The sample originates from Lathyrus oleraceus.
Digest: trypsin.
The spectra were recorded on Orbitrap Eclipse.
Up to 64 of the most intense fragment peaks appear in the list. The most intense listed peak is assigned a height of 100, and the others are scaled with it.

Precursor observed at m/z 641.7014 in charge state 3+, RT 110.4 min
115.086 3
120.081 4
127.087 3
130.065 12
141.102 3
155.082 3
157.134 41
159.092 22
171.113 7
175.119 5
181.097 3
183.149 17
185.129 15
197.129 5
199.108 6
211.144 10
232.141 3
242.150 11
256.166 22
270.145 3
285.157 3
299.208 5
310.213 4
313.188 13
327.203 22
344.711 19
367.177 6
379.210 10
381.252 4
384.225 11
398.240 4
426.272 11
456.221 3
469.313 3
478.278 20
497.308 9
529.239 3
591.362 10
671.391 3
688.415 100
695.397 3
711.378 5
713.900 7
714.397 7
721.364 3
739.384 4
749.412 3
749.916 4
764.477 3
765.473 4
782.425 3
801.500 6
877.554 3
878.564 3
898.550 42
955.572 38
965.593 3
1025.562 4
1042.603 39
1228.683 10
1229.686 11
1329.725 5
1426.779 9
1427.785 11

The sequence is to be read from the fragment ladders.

Precursor (3+) at m/z 641.7014: neutral mass 1922.082 Da.

y series read C-terminus first; origin at water plus a proton (19.018):
y1 175.119: +156.101 = R
y2 232.141: +57.022 = G
y3 379.210: +147.069 = F
y4 478.278: +99.068 = V
y5 591.362: +113.084 = L/I
y6 688.415: +97.053 = P
y7 801.500: +113.085 = L/I
y8 898.550: +97.050 = P
y9 955.572: +57.022 = G
y10 1042.603: +87.031 = S
y11 1228.683: +186.080 = W
y12 1329.725: +101.042 = T
y13 1426.779: +97.054 = P
Beyond the last y ion, up to the whole peptide (MH+): 496.31 = a gap, not read here

b ions, from the N-terminus, starting at a proton (1.007):
b2 185.129: +184.122 = a gap that could be A + L/I
b3 256.166: +71.037 = A
b4 327.203: +71.037 = A
b5 426.272: +99.069 = V
b6 497.308: +71.036 = A

Partial sequence: [184.122]AAVAPTWSGPLPLVFGR. L is written for L/I.

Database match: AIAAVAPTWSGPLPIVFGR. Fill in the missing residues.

AI weighs 184.121, for the gap of 184.122.
Total: 1922.078 Da calculated, 1922.082 Da from the precursor.

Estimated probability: 0.99
Fragment assignments: 120.081 -> imm F; 127.087 -> internal GP-CO; 155.082 -> internal GP; 157.134 -> a2; 159.092 -> imm W; 171.113 -> internal AV; 175.119 -> y1; 181.097 -> internal PT-H2O; 183.149 -> internal PL-CO; 185.129 -> b2; 199.108 -> internal PT; 211.144 -> internal PL; 232.141 -> y2; 242.150 -> internal AAV; 256.166 -> b3; 270.145 -> internal APT; 299.208 -> a4; 310.213 -> internal PIV; 313.188 -> internal AAVA; 327.203 -> b4; 344.711 -> y6++; 379.210 -> y3; 426.272 -> b5; 456.221 -> internal APTW; 469.313 -> a6; 478.278 -> y4; 497.308 -> b6; 529.239 -> internal PTWSG; 591.362 -> y5; 671.391 -> y6-NH3; 688.415 -> y6; 713.900 -> y13++; 714.397 -> y13++ isotope; 749.412 -> y14++; 749.916 -> y14++ isotope; 801.500 -> y7; 898.550 -> y8; 955.572 -> y9; 1042.603 -> y10; 1228.683 -> y11; 1229.686 -> y11 isotope; 1329.725 -> y12; 1426.779 -> y13; 1427.785 -> y13 isotope